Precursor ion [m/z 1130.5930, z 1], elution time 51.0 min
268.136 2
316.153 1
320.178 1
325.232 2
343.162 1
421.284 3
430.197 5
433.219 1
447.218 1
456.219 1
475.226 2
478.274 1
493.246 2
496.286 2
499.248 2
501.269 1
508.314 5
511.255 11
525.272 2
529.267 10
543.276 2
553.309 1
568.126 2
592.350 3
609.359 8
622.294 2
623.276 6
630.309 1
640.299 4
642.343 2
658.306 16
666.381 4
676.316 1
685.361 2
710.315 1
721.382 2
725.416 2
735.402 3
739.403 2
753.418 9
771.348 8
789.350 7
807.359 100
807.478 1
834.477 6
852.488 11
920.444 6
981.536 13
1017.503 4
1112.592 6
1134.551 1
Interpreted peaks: int SVE (316.153), int PSTG (343.162), b4 (421.284), int PSTGS (430.197), int PIPST (496.286), b5 (508.314), int PSTGSV (529.267), int PIPSTG (553.309), b6 (609.359), y6 (623.276), b7 (666.381), y7 (710.315), a8 (725.416), b8-H2O (735.402), b8 (753.418), y8-H2O (789.350), y8 (807.359), b9-H2O (834.477), b9 (852.488), y9 (920.444), b10 (981.536), y10 (1017.503), precursor-H2O (1112.592)
Top candidate: IPIPSTGSVEM - confident, 99%
Modified residues: none | Precursor error: +14.9 ppm | Explained intensity: 73% | Bond coverage: 10 of 10 | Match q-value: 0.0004 | Residues the ladder does not order: none

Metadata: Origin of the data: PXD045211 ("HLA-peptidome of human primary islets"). Sample origin: Homo sapiens. The sample: material: pancreatic islets; clinical group: non-diabetic donor; treatment: none (untreated); extract: HLA class I-bound peptides (W6/32 immunoprecipitation). The peptides were measured without protease digestion. Note that the instrument was timsTOF SCP.